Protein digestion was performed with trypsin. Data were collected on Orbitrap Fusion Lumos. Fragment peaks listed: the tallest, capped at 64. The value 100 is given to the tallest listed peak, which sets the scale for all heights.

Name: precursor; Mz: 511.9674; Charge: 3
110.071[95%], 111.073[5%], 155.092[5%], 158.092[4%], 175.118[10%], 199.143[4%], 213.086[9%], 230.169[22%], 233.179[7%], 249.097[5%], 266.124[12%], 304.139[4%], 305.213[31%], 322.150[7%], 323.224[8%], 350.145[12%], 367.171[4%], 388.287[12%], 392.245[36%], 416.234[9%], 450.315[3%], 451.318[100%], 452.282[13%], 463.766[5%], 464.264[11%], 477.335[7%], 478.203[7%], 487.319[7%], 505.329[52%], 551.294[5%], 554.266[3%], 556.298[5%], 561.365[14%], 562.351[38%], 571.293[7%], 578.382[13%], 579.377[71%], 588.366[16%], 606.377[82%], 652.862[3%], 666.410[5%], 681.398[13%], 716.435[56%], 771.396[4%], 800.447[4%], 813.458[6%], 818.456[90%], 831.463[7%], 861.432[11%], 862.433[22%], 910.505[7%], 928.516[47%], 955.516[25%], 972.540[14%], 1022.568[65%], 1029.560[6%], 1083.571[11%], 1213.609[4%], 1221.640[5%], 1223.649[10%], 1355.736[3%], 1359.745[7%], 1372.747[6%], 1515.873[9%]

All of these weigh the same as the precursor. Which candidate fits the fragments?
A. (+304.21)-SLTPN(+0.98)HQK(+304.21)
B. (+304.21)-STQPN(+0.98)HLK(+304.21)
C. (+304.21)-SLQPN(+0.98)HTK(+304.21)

A, peptide (+304.21)-SLTPN(+0.98)HQK(+304.21).

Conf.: confident, 99%
Interpreted peaks: y1 (451.318) | y2 (579.377) | y3 (716.435) | y4 (831.463) | y4^2+ (416.234) | y5 (928.516) | y6 (1029.560) | b1 (392.245) | b2 (505.329) | b3 (606.377) | b5 (818.456) | b6 (955.516) | b7 (1083.571) | y2-H2O (561.365) | y2-NH3 (562.351) | b2-H2O (487.319) | b3-H2O (588.366) | b5-H2O (800.447) | a2 (477.335) | a3 (578.382) | PN(+0.98) internal (213.086) | HQ internal (266.124) | PN(+0.98)H internal (350.145) | PN(+0.98)HQ internal (478.203) | imm H (110.071) | tag ion (305.213) | imm H M+1 (111.073)